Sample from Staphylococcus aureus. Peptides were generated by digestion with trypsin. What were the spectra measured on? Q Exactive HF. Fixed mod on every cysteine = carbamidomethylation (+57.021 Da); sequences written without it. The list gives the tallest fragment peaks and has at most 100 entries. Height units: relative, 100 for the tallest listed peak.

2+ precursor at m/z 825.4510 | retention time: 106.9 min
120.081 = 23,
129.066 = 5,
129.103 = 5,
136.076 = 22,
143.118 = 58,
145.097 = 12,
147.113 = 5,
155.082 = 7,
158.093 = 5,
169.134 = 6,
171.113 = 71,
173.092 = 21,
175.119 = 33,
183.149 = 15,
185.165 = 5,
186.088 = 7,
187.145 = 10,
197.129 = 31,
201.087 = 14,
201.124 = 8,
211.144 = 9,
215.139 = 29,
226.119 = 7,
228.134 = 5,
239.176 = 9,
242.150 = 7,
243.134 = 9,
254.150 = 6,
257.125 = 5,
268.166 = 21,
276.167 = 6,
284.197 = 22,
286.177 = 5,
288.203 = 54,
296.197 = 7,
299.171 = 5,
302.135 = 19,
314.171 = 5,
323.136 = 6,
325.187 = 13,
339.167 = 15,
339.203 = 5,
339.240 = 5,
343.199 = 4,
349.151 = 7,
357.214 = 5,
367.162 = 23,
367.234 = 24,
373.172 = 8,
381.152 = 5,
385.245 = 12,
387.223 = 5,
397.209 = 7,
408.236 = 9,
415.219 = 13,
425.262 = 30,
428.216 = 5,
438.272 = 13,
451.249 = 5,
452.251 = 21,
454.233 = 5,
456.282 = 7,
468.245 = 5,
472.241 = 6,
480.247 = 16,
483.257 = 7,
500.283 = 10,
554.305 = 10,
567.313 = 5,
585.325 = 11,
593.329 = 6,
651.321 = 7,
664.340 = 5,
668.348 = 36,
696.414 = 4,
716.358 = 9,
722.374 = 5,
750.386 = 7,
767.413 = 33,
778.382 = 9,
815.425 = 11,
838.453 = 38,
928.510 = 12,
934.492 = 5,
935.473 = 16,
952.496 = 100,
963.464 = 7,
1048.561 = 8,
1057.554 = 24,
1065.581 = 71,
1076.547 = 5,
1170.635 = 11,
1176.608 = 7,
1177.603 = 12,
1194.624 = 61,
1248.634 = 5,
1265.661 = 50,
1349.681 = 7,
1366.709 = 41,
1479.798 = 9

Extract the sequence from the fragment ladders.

A neutral mass of 1648.887 Da follows from the precursor at m/z 825.4510 with charge 2+.

y series | from C-terminus | start H2O + H+ (19.018):
y1 175.119: +156.101 = R
y2 288.203: +113.084 = L/I
y3 425.262: +137.059 = H
y4 554.305: +129.043 = E
y5 668.348: +114.043 = N
y6 767.413: +99.065 = V
y7 838.453: +71.040 = A
y8 952.496: +114.043 = N
y9 1065.581: +113.085 = L/I
y10 1194.624: +129.043 = E
y11 1265.661: +71.037 = A
y12 1366.709: +101.048 = T
y13 1479.798: +113.089 = L/I
Remainder from the last y ion to MH+: 170.10 = perhaps A + V, or G + L/I (order unknown)

b ladder from the N-terminus, baseline proton = 1.007:
b2 171.113: +170.106 = perhaps A + V, or G + L/I (order unknown)
b3 284.197: +113.084 = L/I
b4 385.245: +101.048 = T
b5 456.282: +71.037 = A
b6 585.325: +129.043 = E

These singly charged ions give only part of the sequence: [170.106]LTAELNAVNEHLR. Any L could be I.

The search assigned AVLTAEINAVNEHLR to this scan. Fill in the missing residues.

- AV: calculated 170.106, observed 170.106
Calculated mass 1648.890 Da; observed 1648.887 Da.

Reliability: near certain, 99%
Peaks accounted for:
| m/z | ion |
|---|---|
| 143.118 | a2 |
| 145.097 | internal-TA-CO |
| 155.082 | internal-TA-H2O |
| 158.093 | y1-NH3 |
| 171.113 | b2 |
| 173.092 | internal-TA |
| 175.119 | y1 |
| 186.088 | internal-NA |
| 187.145 | internal-LT-CO |
| 197.129 | internal-LT-H2O |
| 201.087 | internal-AE |
| 215.139 | internal-LT |
| 228.134 | internal-IN |
| 243.134 | internal-EI |
| 268.166 | internal-LTA-H2O |
| 284.197 | b3 |
| 286.177 | internal-LTA |
| 288.203 | y2 |
| 299.171 | internal-INA |
| 302.135 | internal-TAE |
| 314.171 | internal-AEI |
| 367.234 | b4-H2O |
| 381.152 | internal-NEH |
| 385.245 | b4 |
| 408.236 | y3-NH3 |
| 415.219 | internal-LTAE |
| 425.262 | y3 |
| 428.216 | internal-AEIN |
| 438.272 | b5-H2O |
| 456.282 | b5 |
| 554.305 | y4 |
| 567.313 | b6-H2O |
| 585.325 | b6 |
| 651.321 | y5-NH3 |
| 668.348 | y5 |
| 750.386 | y6-NH3 |
| 767.413 | y6 |
| 838.453 | y7 |
| 934.492 | y8-H2O |
| 935.473 | y8-NH3 |
| 952.496 | y8 |
| 1048.561 | y9-NH3 |
| 1065.581 | y9 |
| 1176.608 | y10-H2O |
| 1177.603 | y10-NH3 |
| 1194.624 | y10 |
| 1248.634 | y11-NH3 |
| 1265.661 | y11 |
| 1349.681 | y12-NH3 |
| 1366.709 | y12 |
| 1479.798 | y13 |